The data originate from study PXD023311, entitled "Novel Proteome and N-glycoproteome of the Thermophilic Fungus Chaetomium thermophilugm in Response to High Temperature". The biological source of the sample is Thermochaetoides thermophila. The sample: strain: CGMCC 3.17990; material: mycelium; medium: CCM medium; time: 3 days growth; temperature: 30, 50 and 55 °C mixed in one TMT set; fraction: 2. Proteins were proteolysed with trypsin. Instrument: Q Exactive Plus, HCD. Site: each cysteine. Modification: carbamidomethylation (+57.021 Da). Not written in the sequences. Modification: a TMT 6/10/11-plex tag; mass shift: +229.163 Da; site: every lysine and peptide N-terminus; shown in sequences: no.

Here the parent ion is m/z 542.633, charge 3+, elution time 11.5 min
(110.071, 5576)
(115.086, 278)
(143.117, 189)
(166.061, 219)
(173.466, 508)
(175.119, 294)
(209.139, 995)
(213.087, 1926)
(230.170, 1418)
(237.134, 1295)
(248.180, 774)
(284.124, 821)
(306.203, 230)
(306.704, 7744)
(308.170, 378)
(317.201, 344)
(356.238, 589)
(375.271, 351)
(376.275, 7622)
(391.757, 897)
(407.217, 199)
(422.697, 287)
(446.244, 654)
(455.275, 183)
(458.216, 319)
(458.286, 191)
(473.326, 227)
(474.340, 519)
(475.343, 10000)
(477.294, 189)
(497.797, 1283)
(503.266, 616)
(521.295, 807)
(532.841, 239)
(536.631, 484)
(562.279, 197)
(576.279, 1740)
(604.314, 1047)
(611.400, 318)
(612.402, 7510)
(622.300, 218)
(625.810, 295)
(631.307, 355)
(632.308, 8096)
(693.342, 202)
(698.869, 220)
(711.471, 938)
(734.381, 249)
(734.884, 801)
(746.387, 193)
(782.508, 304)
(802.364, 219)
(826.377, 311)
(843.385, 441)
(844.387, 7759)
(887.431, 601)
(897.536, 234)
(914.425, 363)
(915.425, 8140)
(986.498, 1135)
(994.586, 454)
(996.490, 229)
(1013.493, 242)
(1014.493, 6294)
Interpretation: SEGEPDAVHVK
Probability correct: 0.99
Modified residues: only the fixed ones
Taxon: Chaetomium thermophilum
Neutral mass: 1624.877 Da
Identified fragments: [(110.071, "immonium H"), (209.139, "int VH-CO"), (213.087, "int PD"), (230.170, "tag ion"), (237.134, "int VH"), (284.124, "int GEP"), (306.704, "y3++"), (308.170, "int AVH"), (317.201, "b1"), (356.238, "y4++"), (376.275, "y1"), (391.757, "y5++"), (446.244, "b2"), (475.343, "y2"), (497.797, "y7++"), (503.266, "b3"), (536.631, "precursor-H2O+++"), (576.279, "b9++"), (604.314, "a4"), (612.402, "y3"), (625.810, "b10++"), (632.308, "b4"), (711.471, "y4"), (782.508, "y5"), (826.377, "b6-H2O"), (844.387, "b6"), (887.431, "a7"), (897.536, "y6"), (915.425, "b7"), (986.498, "a8"), (994.586, "y7"), (996.490, "b8-H2O"), (1014.493, "b8")]